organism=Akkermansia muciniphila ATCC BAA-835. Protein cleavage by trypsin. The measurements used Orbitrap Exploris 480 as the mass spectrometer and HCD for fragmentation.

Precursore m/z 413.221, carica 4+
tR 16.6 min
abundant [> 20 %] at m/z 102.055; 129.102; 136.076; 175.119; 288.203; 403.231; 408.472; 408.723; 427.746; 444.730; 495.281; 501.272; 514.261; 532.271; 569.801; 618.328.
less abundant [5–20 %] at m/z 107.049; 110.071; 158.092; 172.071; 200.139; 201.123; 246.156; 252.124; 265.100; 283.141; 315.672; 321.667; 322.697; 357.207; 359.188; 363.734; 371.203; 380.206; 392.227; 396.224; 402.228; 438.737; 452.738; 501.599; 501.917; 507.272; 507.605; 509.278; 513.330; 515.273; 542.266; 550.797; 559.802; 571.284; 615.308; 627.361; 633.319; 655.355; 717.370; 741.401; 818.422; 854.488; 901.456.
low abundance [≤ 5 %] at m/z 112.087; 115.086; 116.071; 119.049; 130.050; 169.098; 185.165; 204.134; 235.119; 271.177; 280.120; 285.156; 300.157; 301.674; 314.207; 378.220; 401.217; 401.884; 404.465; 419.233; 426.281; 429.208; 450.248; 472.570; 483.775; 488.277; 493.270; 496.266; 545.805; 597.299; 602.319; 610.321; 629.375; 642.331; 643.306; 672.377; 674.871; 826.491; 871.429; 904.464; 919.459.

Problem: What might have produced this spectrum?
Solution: AKNDGRVIYTEDLR
Confidence: 0.99

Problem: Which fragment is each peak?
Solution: 102.055 Imm-E; 112.087 Imm-R-NH3; 136.076 Imm-Y; 158.092 y1-NH3; 175.119 y1; 200.139 b2; 271.177 y2-NH3; 288.203 y2; 321.667 b6 2+; 371.203 b7 2+; 401.217 a4; 403.231 y3; 408.723 prec-H2O 4+; 419.233 b8-NH3 2+; 426.281 internal-GRVI; 427.746 b8 2+; 429.208 b4; 509.278 b9 2+; 514.261 y4-H2O; 532.271 y4; 550.797 b10-H2O 2+; 559.802 b10 2+; 615.308 y5-H2O; 633.319 y5; 642.331 b6; 741.401 b7; 826.491 a8; 854.488 b8

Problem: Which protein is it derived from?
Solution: DNA-directed RNA polymerase subunit beta' (rpoC, B2UQY1), residues 954 to 967.

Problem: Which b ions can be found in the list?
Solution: b2, b4, b6, b7, b8, b9 and b10.

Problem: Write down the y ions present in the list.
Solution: y1, y2, y3, y4 and y5.

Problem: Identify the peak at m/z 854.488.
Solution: m/z 854.488 is b8: the first 8 residues (AKNDGRVI), charge 1+.